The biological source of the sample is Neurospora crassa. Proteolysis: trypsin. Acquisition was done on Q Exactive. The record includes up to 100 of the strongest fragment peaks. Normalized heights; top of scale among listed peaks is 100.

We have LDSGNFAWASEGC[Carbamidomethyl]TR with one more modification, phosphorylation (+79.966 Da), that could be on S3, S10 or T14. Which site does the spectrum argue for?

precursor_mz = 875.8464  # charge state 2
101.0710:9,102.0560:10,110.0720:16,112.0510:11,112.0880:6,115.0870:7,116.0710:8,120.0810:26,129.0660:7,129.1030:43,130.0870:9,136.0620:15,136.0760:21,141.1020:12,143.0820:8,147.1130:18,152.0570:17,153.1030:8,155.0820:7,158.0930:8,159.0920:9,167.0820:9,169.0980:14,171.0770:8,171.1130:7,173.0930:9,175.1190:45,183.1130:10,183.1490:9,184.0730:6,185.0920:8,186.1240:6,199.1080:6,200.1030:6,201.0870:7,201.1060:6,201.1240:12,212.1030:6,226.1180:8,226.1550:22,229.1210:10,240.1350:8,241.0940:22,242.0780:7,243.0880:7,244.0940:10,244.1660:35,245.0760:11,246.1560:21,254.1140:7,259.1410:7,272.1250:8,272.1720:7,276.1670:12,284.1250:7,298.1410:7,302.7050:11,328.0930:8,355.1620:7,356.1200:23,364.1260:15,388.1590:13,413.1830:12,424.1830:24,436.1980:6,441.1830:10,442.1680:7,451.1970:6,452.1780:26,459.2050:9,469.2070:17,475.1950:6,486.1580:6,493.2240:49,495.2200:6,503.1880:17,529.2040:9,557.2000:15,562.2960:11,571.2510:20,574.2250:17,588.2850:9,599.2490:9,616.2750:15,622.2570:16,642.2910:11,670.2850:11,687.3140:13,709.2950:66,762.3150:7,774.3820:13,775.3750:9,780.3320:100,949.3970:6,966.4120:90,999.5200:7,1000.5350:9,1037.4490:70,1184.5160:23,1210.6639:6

S3 is the modified position, so the peptide reads LDS[Phospho]GNFAWASEGC[Carbamidomethyl]TR. The assignment to S3 agrees with y7 at 780.3320, y8 at 966.4120 and y9 at 1037.4490, while the assignment to S10 does not. ion(s): y7 at 780.3320, y8 at 966.4120 and y9 at 1037.4490 | fits: S3 | does not fit: T14.

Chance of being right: 99%
What each peak is: y1 at 175.1190; y2 at 276.1670; y3 at 436.1980; y4 at 493.2240; y5 at 622.2570; y6 at 709.2950; y7 at 780.3320; y8 at 966.4120; y9 at 1037.4490; y10 at 1184.5160; b2 at 229.1210; y1-NH3 at 158.0930; y2-NH3 at 259.1410; y7-H2O at 762.3150; y8-NH3++ at 475.1950; b3-H3PO4 at 298.1410; b4-H3PO4 at 355.1620; b5-H3PO4 at 469.2070; b6-H3PO4 at 616.2750; b7-H3PO4 at 687.3140; a2 at 201.1240; immonium E at 102.0560; immonium R-NH3 at 112.0880; immonium F at 120.0810; immonium W at 159.0920